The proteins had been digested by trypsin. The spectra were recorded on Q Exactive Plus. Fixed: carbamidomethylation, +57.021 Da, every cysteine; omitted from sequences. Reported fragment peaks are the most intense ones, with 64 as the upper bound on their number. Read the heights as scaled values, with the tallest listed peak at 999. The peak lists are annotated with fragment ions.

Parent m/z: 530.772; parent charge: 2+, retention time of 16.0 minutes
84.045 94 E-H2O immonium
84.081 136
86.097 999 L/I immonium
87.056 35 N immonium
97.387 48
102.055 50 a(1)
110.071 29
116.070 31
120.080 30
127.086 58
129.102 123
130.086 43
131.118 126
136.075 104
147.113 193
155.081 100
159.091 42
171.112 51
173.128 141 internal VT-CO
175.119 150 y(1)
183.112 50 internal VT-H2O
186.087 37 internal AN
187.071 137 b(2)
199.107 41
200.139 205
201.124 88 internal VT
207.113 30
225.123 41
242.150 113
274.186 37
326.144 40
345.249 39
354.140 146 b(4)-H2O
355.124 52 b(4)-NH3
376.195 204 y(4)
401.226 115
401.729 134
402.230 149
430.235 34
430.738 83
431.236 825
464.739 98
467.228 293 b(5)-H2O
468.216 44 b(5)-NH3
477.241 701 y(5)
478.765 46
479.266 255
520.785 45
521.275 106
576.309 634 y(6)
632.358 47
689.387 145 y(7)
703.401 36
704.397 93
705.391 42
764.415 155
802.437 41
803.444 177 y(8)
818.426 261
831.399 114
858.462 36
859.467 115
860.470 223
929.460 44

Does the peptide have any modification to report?
No, there is none to report.

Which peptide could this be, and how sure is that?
{"EGANLVTGGSR": 0.99}
Probably mixed in: IQDAGTEVVK (2+), giving y(1) 147.11, b(2) 242.15, y(3) 345.25, y(6) 632.36, y(7) 703.40, y(8) 818.43